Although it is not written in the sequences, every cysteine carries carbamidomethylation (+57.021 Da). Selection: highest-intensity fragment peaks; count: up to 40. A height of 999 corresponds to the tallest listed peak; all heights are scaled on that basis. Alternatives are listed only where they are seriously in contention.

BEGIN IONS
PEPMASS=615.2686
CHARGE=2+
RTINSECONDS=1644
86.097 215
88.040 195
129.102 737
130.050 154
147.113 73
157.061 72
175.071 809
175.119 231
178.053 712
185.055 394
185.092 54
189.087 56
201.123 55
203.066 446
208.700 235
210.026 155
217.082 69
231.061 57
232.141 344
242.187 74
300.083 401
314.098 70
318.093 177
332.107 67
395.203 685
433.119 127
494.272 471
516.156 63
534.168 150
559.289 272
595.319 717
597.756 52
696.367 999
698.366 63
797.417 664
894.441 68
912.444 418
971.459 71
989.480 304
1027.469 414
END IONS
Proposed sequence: DSDDTTTVYGR (0.99)
Modifications: none; Formula: C49H76N14O23; Calculated monoisotopic mass: 1228.5208 Da; Measured neutral mass: 1228.523 Da; Residues the ladder does not order: D1-S2
Fragment annotation: 696.367 [y_6] | 175.071 [a_2] | 595.319 [y_5] | 395.203 [y_3] | 797.417 [y_7] | 494.272 [y_4] | 203.066 [b_2] | 912.444 [y_8] | 1027.469 [y_9] | 300.083 [b_3-H2O] | 185.055 [b_2-H2O] | 232.141 [y_2] | 175.119 [y_1] | 88.040 [a_1] | 318.093 [b_3] | 534.168 [b_5] | 433.119 [b_4] | 314.098 [internal DDT-H2O] | 217.082 [internal DT] | 332.107 [internal DDT] | 516.156 [b_5-H2O] | 231.061 [internal DD] | 189.087 [internal DT-CO] | 201.123 [internal TV]

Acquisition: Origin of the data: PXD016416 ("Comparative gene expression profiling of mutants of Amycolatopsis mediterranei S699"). Organism: Amycolatopsis mediterranei S699. Experimental condition: material: cells. Peptides were produced with trypsin as the protease. MS used: Q Exactive.